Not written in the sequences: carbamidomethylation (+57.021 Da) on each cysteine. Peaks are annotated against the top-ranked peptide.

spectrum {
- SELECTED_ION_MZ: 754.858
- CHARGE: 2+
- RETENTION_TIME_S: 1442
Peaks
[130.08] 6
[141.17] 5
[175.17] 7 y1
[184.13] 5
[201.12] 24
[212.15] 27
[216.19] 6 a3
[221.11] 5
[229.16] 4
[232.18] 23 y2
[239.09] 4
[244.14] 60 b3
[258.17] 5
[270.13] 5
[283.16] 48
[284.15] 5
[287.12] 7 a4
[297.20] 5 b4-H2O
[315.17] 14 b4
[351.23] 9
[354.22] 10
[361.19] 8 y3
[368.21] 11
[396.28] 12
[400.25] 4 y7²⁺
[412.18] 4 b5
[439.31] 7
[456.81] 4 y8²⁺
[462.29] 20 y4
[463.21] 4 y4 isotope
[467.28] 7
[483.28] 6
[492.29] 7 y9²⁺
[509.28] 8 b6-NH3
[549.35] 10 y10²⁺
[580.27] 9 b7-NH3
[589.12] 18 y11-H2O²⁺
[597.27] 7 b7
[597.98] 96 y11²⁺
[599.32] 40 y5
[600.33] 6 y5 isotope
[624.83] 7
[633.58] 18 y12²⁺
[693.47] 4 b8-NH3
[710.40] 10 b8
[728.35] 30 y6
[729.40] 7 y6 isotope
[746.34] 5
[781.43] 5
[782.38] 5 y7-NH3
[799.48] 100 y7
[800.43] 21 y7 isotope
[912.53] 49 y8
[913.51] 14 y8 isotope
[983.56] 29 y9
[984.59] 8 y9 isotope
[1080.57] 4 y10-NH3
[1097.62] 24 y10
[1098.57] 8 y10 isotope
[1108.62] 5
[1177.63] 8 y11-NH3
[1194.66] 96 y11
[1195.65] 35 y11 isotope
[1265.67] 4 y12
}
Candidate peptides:
1. GGEAPNAIAEHTEGR (confidence 99%)
Modified residues: none | Formula: C61H97N21O24 | Explained intensity: 79% | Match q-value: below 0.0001 | Protein: Peptidase M20 domain-containing protein 2 (MSMEG_1679, A0QT17) | Organism: Mycolicibacterium smegmatis | Observed mass: 1507.701 Da | Order taken from the database: G1-E3

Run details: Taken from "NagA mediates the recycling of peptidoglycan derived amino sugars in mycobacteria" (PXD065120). Sample organism: Mycolicibacterium smegmatis. Experimental condition: material: whole cells; medium: Middlebrook 7H9; time: mid-exponential phase (OD600 0.8); genotype: wild type. Peptides were generated by digestion with trypsin. Instrument of acquisition: Orbitrap Fusion. Fragment tolerance: 0.5 m/z.